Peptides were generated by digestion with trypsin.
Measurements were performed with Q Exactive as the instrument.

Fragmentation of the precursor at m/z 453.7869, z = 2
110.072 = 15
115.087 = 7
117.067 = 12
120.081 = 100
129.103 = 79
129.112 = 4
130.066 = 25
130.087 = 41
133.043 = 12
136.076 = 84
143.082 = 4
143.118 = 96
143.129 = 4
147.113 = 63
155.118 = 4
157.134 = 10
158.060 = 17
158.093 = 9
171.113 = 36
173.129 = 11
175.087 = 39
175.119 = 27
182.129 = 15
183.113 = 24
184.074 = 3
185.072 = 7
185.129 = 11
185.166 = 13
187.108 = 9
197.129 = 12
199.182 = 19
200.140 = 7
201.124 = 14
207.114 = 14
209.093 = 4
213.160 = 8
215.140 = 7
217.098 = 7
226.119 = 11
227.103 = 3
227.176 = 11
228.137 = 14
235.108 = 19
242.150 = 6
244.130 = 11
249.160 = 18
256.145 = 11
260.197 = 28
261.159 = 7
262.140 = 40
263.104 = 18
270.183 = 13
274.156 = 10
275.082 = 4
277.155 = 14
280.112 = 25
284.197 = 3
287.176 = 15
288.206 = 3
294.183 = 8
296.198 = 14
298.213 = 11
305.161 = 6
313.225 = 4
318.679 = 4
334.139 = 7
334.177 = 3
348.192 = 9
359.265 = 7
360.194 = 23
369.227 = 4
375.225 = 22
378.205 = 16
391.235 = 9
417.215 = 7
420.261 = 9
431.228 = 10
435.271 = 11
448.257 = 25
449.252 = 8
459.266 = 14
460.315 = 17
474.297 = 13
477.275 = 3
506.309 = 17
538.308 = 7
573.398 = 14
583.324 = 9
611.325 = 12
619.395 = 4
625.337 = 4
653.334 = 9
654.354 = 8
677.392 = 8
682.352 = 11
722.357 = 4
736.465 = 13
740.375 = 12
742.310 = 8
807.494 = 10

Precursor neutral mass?
905.559 Da = 2 × (m/z − 1.00728).

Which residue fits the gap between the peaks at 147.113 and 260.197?
The gap equals 113.084 and corresponds to leucine or isoleucine (L/I), which has a residue mass of 113.084.

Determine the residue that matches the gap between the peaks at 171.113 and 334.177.
gap=163.064; residue=tyrosine (Y); residue mass=163.063

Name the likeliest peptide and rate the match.
VAYLTVLK
Confidence: 0.99

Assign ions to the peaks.
mz,ion
129.103,y1-H2O
130.087,y1-NH3
136.076,immonium Y
143.118,a2
147.113,y1
171.113,b2
260.197,y2
334.177,b3
348.192,internal AYL
359.265,y3
360.194,internal YLT-H2O
378.205,internal YLT
460.315,y4
477.275,internal YLTV
573.398,y5
736.465,y6
807.494,y7

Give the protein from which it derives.
RNA binding protein Jsn1 (NCU06199, Q7SBC4), residues 849 to 856.